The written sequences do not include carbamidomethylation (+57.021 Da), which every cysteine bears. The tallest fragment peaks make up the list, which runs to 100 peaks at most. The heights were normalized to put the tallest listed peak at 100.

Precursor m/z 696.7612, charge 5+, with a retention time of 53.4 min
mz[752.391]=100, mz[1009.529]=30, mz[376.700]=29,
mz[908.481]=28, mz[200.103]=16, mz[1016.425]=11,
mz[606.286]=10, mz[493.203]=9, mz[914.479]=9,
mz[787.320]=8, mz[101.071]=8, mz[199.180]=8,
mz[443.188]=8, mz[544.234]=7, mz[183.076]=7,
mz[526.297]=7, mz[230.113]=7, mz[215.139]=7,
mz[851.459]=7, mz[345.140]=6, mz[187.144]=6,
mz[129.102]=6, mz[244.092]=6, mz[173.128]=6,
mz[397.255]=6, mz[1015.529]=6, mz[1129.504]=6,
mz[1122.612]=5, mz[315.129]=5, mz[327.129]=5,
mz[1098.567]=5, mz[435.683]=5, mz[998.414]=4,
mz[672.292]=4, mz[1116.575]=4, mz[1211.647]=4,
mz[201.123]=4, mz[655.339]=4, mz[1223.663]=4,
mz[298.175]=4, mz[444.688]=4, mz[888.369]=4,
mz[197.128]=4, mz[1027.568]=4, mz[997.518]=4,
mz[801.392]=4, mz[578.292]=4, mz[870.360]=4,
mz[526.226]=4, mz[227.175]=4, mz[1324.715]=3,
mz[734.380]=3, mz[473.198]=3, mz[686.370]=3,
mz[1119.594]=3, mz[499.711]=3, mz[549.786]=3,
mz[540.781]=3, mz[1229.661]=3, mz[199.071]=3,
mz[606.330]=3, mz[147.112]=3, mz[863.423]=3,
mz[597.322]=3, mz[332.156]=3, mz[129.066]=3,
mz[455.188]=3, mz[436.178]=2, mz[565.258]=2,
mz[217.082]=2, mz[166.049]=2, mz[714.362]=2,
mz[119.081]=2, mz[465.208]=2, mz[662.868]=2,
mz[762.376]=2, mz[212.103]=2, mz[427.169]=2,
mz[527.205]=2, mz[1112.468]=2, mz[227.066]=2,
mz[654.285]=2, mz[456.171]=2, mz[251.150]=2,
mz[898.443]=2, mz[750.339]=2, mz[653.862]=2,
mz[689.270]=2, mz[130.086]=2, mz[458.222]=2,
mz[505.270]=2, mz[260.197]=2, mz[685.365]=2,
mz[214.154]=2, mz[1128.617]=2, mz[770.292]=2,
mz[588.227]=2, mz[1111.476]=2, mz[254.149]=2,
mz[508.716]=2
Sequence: AQDQTQDTQLITVDEKLDITTLTGVPEEHIK
Match probability: 0.99
Next best: none in contention
PTMs: none | Backbone bonds with an ion: 22 of 30 | Protein: NADH dehydrogenase [ubiquinone] iron-sulfur protein 4, mitochondrial (NDUFS4, O43181) | Protein positions: 43-73 | Protein's organism: Homo sapiens | Neutral mass: 3478.770 Da | Cleavage: one end was not made by the enzyme | Residues the ladder does not order: A1-Q2, T12-I19
Interpreted peaks:
- y6, 752.391
- y9, 1009.529
- y6(2+), 376.700
- y8, 908.481
- b2, 200.103
- b9, 1016.425
- internal-PEEHI, 606.286
- internal-PEEH, 493.203
- b7, 787.320
- immonium Q, 101.071
- internal-LI-CO, 199.180
- b4, 443.188
- b5, 544.234
- b2-NH3, 183.076
- y4, 526.297
- internal-QT, 230.113
- internal-IT, 215.139
- y7, 851.459
- internal-DQT, 345.140
- internal-IT-CO, 187.144
- y1-H2O, 129.102
- internal-QD, 244.092
- internal-TV-CO, 173.128
- y3, 397.255
- b10, 1129.504
- y10, 1122.612
- b3, 315.129
- internal-DQT-H2O, 327.129
- b9-H2O, 998.414
- b6, 672.292
- internal-TV, 201.123
- y5, 655.339
- y11, 1223.663
- b8, 888.369
- internal-VP, 197.128
- b8-H2O, 870.360
- b5-H2O, 526.226
- internal-LI, 227.175
- y12, 1324.715
- y6-H2O, 734.380
- internal-QDQT, 473.198
- y20(2+), 1119.594
- internal-DT-H2O, 199.071
- y1, 147.112
- internal-DT, 217.082
- internal-QT-H2O, 212.103
- b5-NH3, 527.205
- b6-H2O, 654.285
- internal-HI, 251.150
- y1-NH3, 130.086
- internal-DTQL, 458.222
- y9(2+), 505.270
- y2, 260.197
- b7-NH3, 770.292
- internal-GVP, 254.149

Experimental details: Material from Homo sapiens was analysed. Sample conditions: material: right atrium biopsy; clinical group: mitral valve regurgitation; fraction: 12. Proteins were cut into peptides with trypsin. Mass spectrometer: Q Exactive. Fragmentation method: HCD.